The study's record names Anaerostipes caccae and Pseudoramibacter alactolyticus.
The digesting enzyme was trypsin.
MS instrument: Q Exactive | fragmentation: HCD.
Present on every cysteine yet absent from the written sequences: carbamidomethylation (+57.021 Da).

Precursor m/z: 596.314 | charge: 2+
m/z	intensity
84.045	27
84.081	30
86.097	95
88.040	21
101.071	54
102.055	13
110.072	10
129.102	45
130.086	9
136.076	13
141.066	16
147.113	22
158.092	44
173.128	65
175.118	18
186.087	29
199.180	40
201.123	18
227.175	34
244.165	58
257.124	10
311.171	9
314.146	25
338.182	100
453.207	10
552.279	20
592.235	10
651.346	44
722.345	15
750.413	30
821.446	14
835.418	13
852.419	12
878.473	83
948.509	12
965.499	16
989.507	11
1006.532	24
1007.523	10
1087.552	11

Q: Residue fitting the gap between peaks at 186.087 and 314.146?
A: The spacing of 128.059 matches glutamine (Q), whose residue mass is 128.059.

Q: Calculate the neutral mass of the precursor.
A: 1190.613 Da, where the mass equals 2 times (m/z − 1.00728).

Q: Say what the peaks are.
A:
175.118: y1
338.182: y2
453.207: y3
552.279: y4
651.346: y5
750.413: y6
821.446: y7
878.473: y8
1006.532: y9
186.087: b2
314.146: b3
989.507: y9-NH3
158.092: a2
257.124: AQG internal
84.045: Q-NH3 immonium
88.040: D immonium
101.071: Q immonium
136.076: Y immonium

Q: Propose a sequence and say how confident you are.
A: NAQGAVVVDYR
ID confidence: 90%

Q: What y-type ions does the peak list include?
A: y1, y2, y3, y4, y5, y6, y7, y8 and y9.

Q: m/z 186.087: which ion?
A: For m/z 186.087, the assignment is b2: the first 2 residues (NA), charge 1+.

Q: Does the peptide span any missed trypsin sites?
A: Missed cleavages: none.